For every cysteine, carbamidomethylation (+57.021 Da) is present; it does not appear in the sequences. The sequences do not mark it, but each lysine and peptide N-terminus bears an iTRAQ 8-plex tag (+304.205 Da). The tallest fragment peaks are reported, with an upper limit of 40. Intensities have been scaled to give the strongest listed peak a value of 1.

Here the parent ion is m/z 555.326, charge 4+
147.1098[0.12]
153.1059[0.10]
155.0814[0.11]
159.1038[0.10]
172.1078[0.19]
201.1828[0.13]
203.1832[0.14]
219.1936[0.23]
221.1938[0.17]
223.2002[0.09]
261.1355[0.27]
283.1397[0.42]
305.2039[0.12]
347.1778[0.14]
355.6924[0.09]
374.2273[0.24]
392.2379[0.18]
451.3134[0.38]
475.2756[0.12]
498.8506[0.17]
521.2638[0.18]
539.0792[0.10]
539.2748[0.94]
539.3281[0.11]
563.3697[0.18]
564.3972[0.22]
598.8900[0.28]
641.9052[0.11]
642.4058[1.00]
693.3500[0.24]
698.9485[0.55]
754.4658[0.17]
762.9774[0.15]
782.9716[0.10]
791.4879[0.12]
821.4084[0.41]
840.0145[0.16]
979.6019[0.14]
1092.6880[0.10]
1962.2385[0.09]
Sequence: SM(ox)PGEISAEKLK (near certain, 99%)
Monoisotopic mass: 2217.2807 Da | Cleavages seen: 10 of 11 | Measured neutral mass: 2217.275 Da | Stretches of unproven order: P3-G4
Assigned peaks:
451.3134: y1
564.3972: y2
498.8506: y3 2+
563.3697: y4 2+
598.8900: y5 2+
642.4058: y6 2+
698.9485: y7 2+
392.2379: b1
539.2748: b2
693.3500: b4
754.4658: y8-H2O 2+
782.9716: y9-H2O 2+
475.2756: b2-CH4SO
521.2638: b2-H2O
539.3281: precursor-CH4SO 4+
155.0814: internal PG

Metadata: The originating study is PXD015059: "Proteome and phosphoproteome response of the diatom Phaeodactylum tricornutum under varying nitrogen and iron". The origin of the sample is Phaeodactylum tricornutum. Sample details: material: cells; fraction: fraction 3. Spectra were acquired on LTQ Orbitrap Velos.